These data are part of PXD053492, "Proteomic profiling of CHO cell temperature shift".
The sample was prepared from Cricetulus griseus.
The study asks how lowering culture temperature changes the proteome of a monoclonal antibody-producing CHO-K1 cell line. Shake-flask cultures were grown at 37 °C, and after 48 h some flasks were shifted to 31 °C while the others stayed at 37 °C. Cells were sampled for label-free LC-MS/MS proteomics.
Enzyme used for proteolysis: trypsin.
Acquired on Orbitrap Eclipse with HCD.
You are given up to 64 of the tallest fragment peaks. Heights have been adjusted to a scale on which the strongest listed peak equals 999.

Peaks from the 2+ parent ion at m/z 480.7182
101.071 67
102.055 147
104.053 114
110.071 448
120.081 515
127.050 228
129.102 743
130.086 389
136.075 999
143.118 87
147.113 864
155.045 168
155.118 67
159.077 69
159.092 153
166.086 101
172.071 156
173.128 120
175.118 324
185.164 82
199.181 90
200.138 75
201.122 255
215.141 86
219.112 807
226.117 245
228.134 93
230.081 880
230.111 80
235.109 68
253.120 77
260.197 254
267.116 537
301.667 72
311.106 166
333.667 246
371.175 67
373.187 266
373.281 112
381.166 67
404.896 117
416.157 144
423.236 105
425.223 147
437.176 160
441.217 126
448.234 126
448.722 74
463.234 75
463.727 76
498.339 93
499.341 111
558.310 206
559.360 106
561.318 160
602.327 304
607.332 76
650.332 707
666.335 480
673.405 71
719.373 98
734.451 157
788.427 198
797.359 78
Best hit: YM(ox)PQFMK (confidence 0.65); or YMPQFM(ox)K (confidence 0.30)
Neutral mass: 959.422 Da
Annotation (best match): {"Imm-Y": 136.08, "y1": 147.11, "y1-H2O": 129.10, "y5": 650.33, "Imm-F": 120.08, "y1-NH3": 130.09, "int PQF": 373.19, "b2": 311.11, "y3": 425.22, "Imm-M": 104.05, "parent-CH4SO^2": 448.72, "Imm-Q": 101.07}